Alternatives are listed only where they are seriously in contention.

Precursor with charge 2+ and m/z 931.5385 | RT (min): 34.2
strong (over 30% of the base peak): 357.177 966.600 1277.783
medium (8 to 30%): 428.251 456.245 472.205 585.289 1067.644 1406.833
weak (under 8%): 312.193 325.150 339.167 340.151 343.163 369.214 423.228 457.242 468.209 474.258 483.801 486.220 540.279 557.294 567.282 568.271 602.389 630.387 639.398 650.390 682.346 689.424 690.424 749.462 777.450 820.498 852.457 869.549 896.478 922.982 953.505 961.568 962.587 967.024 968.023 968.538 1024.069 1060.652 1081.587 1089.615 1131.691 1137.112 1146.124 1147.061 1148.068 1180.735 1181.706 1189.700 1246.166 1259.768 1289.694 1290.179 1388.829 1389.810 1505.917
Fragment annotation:
602.389,y6
869.549,y9
966.600,y10
483.801,y10++
1067.644,y11
1180.735,y12
1277.783,y13
639.398,y13++
1406.833,y14
1505.917,y15
357.177,b3
456.245,b4
585.289,b5
682.346,b6
896.478,b8
1259.768,y13-H2O
630.387,y13-H2O++
1388.829,y14-H2O
1389.810,y14-NH3
339.167,b3-H2O
340.151,b3-NH3
567.282,b5-H2O
568.271,b5-NH3
428.251,a4
557.294,a5
312.193,int PLT
343.163,int DQV
369.214,int PAVT
472.205,int DQVE
Candidate: LDQVEPLTPPAVTALVAK (0.90)
Mods: none
Elemental formula: C85H144N20O26
Share of listed intensity explained: 76%
Bonds covered: 8 of 17
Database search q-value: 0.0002
From protein: Serine/threonine protein kinase (MXAN_6570, Q1CY31)
Protein positions: 273-290
Species: Myxococcus xanthus
Cleavage: one end was not made by the enzyme
Order not fixed by the main ion series: L1-Q3, P10-V12, T13-K18

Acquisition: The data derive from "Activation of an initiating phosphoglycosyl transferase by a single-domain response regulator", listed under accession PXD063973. The analysed material came from Myxococcus xanthus DK 1622. Experimental condition: strain: DK1622 background; material: cells. Digestion was done with trypsin. Precursors were fragmented using HCD; instrument: Orbitrap Exploris 480.